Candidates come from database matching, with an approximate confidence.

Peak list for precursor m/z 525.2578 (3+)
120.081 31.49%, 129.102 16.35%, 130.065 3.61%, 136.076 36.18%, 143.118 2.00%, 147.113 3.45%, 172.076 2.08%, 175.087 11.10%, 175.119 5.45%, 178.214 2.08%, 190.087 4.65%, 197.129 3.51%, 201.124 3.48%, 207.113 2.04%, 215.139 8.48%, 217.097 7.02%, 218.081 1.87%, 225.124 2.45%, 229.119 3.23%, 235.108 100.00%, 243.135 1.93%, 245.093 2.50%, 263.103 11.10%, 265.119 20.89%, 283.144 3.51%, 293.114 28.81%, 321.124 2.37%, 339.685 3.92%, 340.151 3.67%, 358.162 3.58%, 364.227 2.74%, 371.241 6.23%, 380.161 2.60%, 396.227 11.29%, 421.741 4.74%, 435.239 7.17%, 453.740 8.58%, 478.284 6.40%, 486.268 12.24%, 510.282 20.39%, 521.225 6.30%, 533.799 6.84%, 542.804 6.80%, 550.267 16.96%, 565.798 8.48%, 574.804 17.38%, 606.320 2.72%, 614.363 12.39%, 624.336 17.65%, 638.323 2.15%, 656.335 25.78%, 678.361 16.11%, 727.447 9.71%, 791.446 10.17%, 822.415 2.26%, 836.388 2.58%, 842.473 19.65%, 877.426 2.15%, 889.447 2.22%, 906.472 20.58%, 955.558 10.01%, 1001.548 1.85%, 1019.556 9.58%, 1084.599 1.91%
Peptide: DFYEIDLKDIM(+15.99)R
How sure: 0.99
Modifications: oxidation on M11
Formula: C70H108N16O23S
Calculated monoisotopic mass: 1572.7494 Da
Bond coverage: 9 of 11
Assigned peaks: 175.119: y1; 435.239: y3; 550.267: y4; 678.361: y5; 339.685: y5²⁺; 791.446: y6; 396.227: y6²⁺; 906.472: y7; 453.740: y7²⁺; 1019.556: y8; 510.282: y8²⁺; 574.804: y9²⁺; 656.335: y10²⁺; 263.103: b2; 371.241: y3-CH4SO; 486.268: y4-CH4SO; 614.363: y5-CH4SO; 727.447: y6-CH4SO; 364.227: y6-CH4SO²⁺; 842.473: y7-CH4SO; 889.447: y7-NH3; 421.741: y7-CH4SO²⁺; 955.558: y8-CH4SO; 1001.548: y8-H2O; 478.284: y8-CH4SO²⁺; 1084.599: y9-CH4SO; 542.804: y9-CH4SO²⁺; 565.798: y9-H2O²⁺; 624.336: y10-CH4SO²⁺; 245.093: b2-H2O; 235.108: a2; 201.124: internal ID-CO; 215.139: internal EI-CO; 225.124: internal EI-H2O; 229.119: internal ID; 243.135: internal EI; 265.119: internal YE-CO; 293.114: internal YE; 340.151: internal EID-H2O; 358.162: internal EID; 521.225: internal YEID; 120.081: imm(F); 136.076: imm(Y)

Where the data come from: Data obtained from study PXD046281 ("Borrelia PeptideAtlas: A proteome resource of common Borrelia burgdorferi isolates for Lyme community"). The material is from Borreliella burgdorferi. Sample conditions: run type: fraction series; strain: B31-5A4; extract: total proteome, high pH reversed-phase fractionation; fraction: fraction 3.